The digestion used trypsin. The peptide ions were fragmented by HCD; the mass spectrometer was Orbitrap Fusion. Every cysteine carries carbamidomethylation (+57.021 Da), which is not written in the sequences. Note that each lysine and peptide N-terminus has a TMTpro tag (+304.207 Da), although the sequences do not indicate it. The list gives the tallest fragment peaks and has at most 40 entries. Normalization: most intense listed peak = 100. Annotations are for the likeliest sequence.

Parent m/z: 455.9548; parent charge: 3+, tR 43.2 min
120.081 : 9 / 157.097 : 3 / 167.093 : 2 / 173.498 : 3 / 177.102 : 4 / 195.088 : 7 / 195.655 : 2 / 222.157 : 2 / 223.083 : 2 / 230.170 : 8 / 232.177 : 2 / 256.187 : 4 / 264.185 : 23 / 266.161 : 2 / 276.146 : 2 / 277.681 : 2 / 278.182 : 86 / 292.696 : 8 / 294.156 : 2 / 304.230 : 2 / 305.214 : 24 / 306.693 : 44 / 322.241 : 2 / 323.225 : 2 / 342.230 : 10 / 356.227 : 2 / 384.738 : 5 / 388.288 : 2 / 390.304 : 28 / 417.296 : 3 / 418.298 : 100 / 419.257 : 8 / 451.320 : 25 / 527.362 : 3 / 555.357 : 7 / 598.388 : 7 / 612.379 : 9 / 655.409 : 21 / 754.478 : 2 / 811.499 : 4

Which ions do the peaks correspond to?
451.320 -> y1 +K; 598.388 -> y2 +F; 655.409 -> y3 +G; 754.478 -> y4 +V; 811.499 -> y5 +G; 418.298 -> b1 +I; 555.357 -> b2 +H; 278.182 -> b2^2; 612.379 -> b3 +G; 306.693 -> b3^2; 356.227 -> b4^2 +V; 384.738 -> b5^2 +G; 390.304 -> a1; 527.362 -> a2; 157.097 -> int. GV; 167.093 -> int. HG-CO; 195.088 -> int. HG; 294.156 -> int. HGV; 120.081 -> imm(F); 305.214 -> cleaved tag

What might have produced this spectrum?
IHGVGFK
Est. probability: 0.99